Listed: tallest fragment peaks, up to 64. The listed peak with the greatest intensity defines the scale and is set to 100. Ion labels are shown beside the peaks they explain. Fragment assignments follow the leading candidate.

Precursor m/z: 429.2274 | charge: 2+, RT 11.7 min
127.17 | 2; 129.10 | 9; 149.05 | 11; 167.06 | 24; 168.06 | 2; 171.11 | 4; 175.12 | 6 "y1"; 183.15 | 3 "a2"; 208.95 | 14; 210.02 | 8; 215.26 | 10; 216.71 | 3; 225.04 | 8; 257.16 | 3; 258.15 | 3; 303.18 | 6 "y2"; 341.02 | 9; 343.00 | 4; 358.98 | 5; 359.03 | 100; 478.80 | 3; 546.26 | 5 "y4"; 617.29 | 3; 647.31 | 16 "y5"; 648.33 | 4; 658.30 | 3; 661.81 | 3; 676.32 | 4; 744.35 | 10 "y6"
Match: LPTNEQR, 0.99
Theoretical neutral mass: 856.4403 Da; Matched intensity: 16%; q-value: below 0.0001; Protein match: Probable arabinosyltransferase C (embC, P9WNL5); Protein's organism: Mycobacterium tuberculosis; Observed mass: 856.440 Da; Stretches of unproven order: N4-E5

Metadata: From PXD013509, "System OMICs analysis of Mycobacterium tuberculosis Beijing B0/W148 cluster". The sample analysed here came from Mycobacterium tuberculosis. Cells grown statically in Middlebrook 7H9 with OADC, bead-beating lysis, SDS/DTT, 1D SDS-PAGE, in-gel trypsin digestion (fractionated or total load), C18 cleanup; nano-LC C18 with Q Exactive HF, data-dependent top-25 HCD. The proteins were cleaved with trypsin.